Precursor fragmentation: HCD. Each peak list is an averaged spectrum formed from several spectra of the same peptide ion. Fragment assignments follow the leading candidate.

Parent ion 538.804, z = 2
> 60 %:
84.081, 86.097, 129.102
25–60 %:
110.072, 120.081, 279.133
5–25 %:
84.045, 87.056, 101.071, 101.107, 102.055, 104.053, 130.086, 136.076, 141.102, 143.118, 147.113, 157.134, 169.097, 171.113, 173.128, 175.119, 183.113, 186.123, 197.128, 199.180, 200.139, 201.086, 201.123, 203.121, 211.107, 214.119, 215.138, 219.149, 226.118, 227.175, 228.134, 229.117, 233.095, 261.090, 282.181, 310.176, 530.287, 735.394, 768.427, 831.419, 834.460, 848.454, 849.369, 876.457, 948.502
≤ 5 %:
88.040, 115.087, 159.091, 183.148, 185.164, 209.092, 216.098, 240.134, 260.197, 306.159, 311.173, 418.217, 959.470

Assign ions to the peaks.
175.119  y1 +R
418.217  y3 +GW
735.394  y6 +GFI
834.460  y7 +V
948.502  y8 +N
226.118  b2-NH3
101.107  a1
530.287  p-NH3(2+)
84.081  immonium K-NH3
86.097  immonium L/I
87.056  immonium N
120.081  immonium F
159.091  immonium W

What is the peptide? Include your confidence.
KNVGFIGWR, near certain

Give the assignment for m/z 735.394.
Peak at m/z 735.394, assigned y6: the last 6 residues (GFIGWR), charge 1+.

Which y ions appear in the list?
y1, y3, y6, y7 and y8.

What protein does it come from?
Aspartate-semialdehyde dehydrogenase (asd, P0A9Q9), residues 2 to 10.